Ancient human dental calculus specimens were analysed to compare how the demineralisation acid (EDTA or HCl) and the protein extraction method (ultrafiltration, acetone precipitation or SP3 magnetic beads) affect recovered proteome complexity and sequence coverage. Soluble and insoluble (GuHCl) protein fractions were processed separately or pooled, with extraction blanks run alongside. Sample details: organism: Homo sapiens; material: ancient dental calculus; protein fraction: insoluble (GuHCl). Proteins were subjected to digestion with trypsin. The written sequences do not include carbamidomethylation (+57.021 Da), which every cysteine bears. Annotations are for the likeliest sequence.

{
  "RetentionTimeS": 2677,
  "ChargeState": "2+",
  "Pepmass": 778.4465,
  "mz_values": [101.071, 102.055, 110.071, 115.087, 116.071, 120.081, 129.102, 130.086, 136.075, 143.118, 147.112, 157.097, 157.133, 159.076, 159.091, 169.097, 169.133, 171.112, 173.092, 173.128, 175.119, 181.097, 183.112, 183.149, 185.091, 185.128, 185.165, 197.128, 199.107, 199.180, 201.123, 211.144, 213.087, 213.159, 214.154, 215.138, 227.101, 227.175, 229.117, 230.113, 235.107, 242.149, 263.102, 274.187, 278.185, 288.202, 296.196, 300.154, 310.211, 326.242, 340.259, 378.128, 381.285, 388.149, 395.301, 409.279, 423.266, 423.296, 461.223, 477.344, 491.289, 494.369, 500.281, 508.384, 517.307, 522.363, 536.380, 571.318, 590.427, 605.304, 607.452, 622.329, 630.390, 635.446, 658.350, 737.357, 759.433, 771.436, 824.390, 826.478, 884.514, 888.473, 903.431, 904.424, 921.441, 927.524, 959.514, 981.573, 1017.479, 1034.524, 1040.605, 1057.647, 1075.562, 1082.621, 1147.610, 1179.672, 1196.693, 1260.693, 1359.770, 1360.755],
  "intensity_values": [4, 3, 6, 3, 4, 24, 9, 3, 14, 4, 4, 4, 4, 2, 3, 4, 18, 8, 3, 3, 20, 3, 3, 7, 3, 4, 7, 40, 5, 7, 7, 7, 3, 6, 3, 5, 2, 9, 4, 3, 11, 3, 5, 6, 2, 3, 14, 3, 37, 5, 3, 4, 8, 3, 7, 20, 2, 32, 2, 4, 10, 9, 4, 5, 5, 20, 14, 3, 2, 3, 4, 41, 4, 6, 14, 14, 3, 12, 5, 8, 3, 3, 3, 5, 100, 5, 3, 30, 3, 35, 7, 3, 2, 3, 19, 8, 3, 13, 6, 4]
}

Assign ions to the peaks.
{"Imm-Q": 101.071, "Imm-F": 120.081, "internal PS-CO": 157.097, "a2": 169.133, "internal AT": 173.092, "y1": 175.119, "internal LP-CO": 183.149, "internal PS": 185.091, "internal VL-CO": 185.165, "b2": 197.128, "internal LI-CO": 199.180, "internal LP": 211.144, "internal VL": 213.159, "internal LI": 227.175, "b3-H2O": 278.185, "b3": 296.196, "internal PVL": 310.211, "internal VLI": 326.242, "internal LIL": 340.259, "a4": 381.285, "b4": 409.279, "internal PVLI": 423.296, "y8^2": 461.223, "a5": 494.369, "b5": 522.363, "internal PVLIL": 536.380, "y5-NH3": 605.304, "a6": 607.452, "y5": 622.329, "b6": 635.446, "y6": 737.357, "y7": 824.390, "y8-H2O": 903.431, "y8": 921.441, "y9": 1034.524, "y10": 1147.610, "y11": 1260.693, "y12": 1359.770}

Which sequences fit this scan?
VPVLILPSDQFATR
Est. probability: 0.99
Close rivals: none close